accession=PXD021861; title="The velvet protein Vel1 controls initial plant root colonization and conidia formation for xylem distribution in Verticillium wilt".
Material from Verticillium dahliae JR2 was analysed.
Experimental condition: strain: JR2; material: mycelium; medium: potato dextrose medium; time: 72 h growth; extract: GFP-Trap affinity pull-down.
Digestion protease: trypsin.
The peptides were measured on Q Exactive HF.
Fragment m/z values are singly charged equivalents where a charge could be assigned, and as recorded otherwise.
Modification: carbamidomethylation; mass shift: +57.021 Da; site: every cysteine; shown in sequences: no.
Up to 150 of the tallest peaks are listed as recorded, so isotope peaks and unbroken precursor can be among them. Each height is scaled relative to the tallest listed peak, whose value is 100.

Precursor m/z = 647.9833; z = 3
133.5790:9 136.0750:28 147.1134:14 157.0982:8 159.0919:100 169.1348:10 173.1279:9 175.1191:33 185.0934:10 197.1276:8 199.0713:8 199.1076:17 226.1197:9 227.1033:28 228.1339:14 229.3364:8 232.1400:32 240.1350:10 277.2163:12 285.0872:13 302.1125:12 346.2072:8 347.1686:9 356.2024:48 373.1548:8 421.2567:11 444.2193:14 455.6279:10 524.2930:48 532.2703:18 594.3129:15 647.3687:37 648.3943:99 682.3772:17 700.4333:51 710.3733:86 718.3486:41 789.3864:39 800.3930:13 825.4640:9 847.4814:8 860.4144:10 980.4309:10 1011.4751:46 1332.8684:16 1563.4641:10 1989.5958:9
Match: RAQPAWWDAAAWADAQK
Certainty: 99%
Intensity explained: 46%
Bond coverage: 10 of 16
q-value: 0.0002
Interpreted peaks:
147.1134	y1
159.0919	immonium W
226.1197	int QP
302.1125	int WD
346.2072	y3
356.2024	b3
524.2930	b5
532.2703	y5
682.3772	a6
710.3733	b6
718.3486	y6
789.3864	y7
860.4144	y8
1011.4751	b8